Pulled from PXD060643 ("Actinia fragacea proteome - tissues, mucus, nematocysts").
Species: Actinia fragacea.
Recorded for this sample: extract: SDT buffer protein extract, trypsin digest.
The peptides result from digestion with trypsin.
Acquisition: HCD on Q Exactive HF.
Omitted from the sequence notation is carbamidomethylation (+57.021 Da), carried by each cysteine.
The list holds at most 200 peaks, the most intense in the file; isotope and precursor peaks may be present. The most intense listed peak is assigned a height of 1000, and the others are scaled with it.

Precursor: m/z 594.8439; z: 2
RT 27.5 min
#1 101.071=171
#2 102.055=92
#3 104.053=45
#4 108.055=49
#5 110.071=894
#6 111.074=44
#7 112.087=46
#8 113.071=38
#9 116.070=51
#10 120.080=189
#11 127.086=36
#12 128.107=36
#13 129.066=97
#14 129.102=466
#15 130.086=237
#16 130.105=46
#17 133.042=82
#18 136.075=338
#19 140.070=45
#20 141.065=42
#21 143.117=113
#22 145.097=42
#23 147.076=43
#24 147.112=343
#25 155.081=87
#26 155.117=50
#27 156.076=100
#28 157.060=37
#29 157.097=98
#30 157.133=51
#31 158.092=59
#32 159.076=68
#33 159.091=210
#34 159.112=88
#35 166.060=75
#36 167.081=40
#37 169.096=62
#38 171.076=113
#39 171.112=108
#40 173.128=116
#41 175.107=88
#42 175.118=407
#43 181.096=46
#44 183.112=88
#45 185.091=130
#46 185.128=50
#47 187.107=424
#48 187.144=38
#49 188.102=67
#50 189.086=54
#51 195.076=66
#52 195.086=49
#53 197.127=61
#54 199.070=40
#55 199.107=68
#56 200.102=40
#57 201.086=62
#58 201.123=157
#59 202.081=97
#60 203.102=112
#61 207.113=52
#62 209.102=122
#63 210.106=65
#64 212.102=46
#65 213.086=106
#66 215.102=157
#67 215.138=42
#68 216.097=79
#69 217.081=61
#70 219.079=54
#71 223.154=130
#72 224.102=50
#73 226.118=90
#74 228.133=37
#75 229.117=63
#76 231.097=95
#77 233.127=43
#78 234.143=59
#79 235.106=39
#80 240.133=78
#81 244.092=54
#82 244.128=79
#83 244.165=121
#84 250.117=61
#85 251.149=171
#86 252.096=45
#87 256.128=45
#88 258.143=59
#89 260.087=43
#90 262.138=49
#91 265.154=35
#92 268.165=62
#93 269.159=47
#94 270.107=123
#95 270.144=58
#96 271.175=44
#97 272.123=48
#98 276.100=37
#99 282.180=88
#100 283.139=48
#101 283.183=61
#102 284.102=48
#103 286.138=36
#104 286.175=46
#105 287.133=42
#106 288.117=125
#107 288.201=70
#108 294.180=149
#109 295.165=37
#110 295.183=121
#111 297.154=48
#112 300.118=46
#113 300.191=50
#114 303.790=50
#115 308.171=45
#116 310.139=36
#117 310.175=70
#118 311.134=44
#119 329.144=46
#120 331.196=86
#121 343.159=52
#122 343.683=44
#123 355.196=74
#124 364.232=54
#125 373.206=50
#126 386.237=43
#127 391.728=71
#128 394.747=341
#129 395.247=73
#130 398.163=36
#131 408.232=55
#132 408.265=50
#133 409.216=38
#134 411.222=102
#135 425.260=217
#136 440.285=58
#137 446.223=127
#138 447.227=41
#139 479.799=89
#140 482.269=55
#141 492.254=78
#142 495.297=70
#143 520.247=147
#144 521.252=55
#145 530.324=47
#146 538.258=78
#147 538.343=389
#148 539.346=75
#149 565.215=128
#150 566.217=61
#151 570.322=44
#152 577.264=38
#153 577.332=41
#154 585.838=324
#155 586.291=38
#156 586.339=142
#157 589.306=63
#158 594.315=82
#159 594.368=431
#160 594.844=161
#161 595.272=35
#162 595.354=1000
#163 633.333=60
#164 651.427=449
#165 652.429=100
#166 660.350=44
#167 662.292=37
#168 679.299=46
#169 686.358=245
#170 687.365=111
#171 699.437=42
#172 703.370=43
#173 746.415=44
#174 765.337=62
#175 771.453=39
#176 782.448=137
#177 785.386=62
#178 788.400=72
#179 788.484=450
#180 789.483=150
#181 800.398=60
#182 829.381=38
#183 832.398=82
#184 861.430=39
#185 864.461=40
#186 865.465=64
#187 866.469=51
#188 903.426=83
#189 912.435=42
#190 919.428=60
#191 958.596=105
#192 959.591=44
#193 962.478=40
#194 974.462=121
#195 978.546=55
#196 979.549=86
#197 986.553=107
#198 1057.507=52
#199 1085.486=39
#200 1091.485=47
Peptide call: ETGIHLIHIR, 99%
Chemical formula: C53H89N17O14 | Explained intensity: 30% | Cleavages seen: 9 of 9 | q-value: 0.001 | From protein: Filamin-A-like (LOC116305872, A0A6P8IWE9) | Position in protein: 1948-1957 | Residues the ladder does not order: none
Fragment matches: 102.055 (a1) | 110.071 (immonium H) | 111.074 (immonium H 13C) | 112.087 (immonium R-NH3) | 158.092 (y1-NH3) | 175.118 (y1) | 203.102 (a2) | 213.086 (b2-H2O) | 231.097 (b2) | 270.107 (b3-H2O) | 271.175 (y2-NH3) | 288.117 (b3) | 288.201 (y2) | 308.171 (internal GIH) | 364.232 (internal IHL) | 386.237 (y6-NH3^2) | 394.747 (y6^2) | 395.247 (y6^2 13C) | 408.232 (y3-NH3) | 409.216 (internal TGIH) | 425.260 (y3) | 479.799 (y8^2) | 520.247 (b5-H2O) | 521.252 (b5-H2O 13C) | 530.324 (y9^2) | 538.258 (b5) | 538.343 (y4) | 539.346 (y4 13C) | 585.838 (parent-H2O^2) | 586.339 (parent-H2O^2 13C) | 594.844 (parent^2) | 633.333 (b6-H2O) | 651.427 (y5) | 652.429 (y5 13C) | 746.415 (b7-H2O) | 771.453 (y6-NH3) | 788.484 (y6) | 789.483 (y6 13C) | 958.596 (y8) | 959.591 (y8 13C)